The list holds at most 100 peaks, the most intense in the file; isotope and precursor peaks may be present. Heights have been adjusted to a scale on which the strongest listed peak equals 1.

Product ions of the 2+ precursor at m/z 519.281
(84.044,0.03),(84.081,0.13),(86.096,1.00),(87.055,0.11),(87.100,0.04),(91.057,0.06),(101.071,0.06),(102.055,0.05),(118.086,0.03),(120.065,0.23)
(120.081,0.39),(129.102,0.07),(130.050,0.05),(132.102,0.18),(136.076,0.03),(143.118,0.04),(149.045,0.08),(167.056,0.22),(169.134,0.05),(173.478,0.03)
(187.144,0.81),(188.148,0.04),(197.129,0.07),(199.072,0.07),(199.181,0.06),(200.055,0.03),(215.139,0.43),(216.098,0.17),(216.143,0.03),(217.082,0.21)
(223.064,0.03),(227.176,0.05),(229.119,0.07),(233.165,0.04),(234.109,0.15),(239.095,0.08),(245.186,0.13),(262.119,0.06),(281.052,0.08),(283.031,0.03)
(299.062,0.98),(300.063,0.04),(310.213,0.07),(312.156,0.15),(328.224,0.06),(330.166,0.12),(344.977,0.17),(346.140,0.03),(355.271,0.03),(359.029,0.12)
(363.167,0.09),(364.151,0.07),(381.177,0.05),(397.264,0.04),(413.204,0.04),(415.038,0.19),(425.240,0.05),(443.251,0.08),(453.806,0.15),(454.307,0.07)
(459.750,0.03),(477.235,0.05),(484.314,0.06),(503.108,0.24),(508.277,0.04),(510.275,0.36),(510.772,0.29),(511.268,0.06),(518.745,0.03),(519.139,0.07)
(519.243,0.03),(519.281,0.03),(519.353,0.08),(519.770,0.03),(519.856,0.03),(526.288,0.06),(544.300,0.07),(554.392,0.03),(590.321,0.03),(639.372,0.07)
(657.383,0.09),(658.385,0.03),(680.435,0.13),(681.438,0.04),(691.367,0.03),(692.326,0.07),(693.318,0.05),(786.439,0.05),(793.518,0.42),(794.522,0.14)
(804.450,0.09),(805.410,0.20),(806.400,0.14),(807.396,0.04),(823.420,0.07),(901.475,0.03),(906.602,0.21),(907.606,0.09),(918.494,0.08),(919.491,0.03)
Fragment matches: 86.096 = immonium L/I, 87.055 = immonium N, 87.100 = immonium L/I 13C, 102.055 = y1-H2O, 120.065 = y1, 120.081 = immonium F, 187.144 = a2, 188.148 = a2 13C, 197.129 = b2-H2O, 199.181 = internal LI-CO, 215.139 = b2, 216.098 = y2-H2O, 216.143 = b2 13C, 217.082 = y2-NH3, 227.176 = internal LI, 229.119 = internal ID, 234.109 = y2, 262.119 = internal FN, 310.213 = b3-H2O, 312.156 = internal IDT-H2O, 328.224 = b3, 330.166 = internal IDT, 363.167 = y3-H2O, 364.151 = y3-NH3, 381.177 = y3, 425.240 = b4-H2O, 443.251 = b4, 477.235 = y4-NH3, 510.275 = precursor-H2O 2+, 510.772 = precursor-H2O 2+ 13C, 519.281 = precursor 2+, 526.288 = b5-H2O, 544.300 = b5, 639.372 = b6-H2O, 657.383 = b6, 658.385 = b6 13C, 692.326 = y6-H2O, 786.439 = b7-H2O, 804.450 = b7, 805.410 = y7-H2O, 806.400 = y7-NH3, 807.396 = y7-NH3 13C, 823.420 = y7, 901.475 = b8-NH3, 918.494 = b8, 919.491 = b8 13C
Peptide matches:
  TLIDTLFNT (prob. 99%)
Calculated mass: 1036.5441 Da
Backbone bonds with an ion: 7 of 8
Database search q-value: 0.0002
Neutral mass: 1036.547 Da
Stretches of unproven order: T1-L2
Probably co-isolated: KLLEPVLLL (2+, m/z 519.35): 132.102 = y1, 245.186 = y2, 355.271 = b3, 484.314 = b4, 554.392 = y5, 680.435 = b6, 793.518 = b7, 906.602 = b8

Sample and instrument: Organism of origin: Homo sapiens. Sample conditions: run type: fraction series; strain: SK-N-MC expressing HLA-A*02:01; material: cells; health: Ewing sarcoma; treatment: interferon gamma; dose: 100 IU/mL; time: 24 h; extract: HLA class I peptides (bb7.2 immunoprecipitation); fraction: 3. No enzymatic digestion preceded the measurement of these peptides. Spectra from Orbitrap Fusion, fragmentation method HCD.